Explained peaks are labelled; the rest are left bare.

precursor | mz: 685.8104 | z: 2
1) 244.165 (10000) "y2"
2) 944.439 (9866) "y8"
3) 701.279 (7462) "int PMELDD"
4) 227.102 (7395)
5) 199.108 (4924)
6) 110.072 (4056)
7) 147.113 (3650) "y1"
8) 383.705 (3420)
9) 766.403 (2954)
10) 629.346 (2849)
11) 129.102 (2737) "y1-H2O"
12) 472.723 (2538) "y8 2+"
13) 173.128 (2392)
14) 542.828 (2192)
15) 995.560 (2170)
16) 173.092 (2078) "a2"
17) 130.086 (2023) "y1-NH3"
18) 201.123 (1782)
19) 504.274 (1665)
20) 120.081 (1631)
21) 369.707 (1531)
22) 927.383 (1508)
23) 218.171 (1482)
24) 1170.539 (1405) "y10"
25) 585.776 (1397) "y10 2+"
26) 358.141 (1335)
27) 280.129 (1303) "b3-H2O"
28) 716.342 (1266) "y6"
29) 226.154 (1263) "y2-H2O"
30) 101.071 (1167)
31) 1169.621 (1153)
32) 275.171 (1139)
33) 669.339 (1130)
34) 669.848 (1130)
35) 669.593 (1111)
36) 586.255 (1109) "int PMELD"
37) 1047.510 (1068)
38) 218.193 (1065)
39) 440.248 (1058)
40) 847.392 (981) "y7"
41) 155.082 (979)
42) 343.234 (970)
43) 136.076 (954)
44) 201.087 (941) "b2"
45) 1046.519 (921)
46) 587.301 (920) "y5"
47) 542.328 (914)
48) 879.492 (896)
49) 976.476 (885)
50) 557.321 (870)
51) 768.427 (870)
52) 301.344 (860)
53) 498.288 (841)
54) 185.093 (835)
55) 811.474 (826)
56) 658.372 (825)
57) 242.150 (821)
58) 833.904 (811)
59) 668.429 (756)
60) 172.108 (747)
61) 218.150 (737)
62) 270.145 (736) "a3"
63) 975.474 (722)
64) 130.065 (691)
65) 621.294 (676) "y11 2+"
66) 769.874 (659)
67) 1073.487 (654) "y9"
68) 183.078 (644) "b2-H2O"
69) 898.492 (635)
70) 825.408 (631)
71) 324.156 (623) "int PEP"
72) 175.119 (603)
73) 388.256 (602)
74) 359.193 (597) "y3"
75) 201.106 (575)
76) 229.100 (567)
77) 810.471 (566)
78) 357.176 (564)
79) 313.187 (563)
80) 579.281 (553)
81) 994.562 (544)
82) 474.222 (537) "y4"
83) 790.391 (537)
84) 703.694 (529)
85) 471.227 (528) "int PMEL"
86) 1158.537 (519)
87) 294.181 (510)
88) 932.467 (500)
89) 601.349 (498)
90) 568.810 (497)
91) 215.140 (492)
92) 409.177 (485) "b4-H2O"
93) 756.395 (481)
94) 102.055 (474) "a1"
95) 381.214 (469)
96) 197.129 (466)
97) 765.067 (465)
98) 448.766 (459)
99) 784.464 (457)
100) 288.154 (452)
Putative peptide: EAPEPMELDDPK
ID confidence: 99%
Calculated mass: 1369.6071 Da; Error: -0.7 ppm; Intensity explained: 40%; Bond coverage: 11 of 11; Species: Mus musculus; Observed mass: 1369.606 Da; Order taken from the database: none

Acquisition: This sample is of Mus musculus origin. Conditions of this sample: strain: C57BL/10J; extract: SDS lysate, MED FASP LysC and trypsin digest. The peptides result from digestion with trypsin. The instrument was Q Exactive HF, and the fragmentation method was HCD.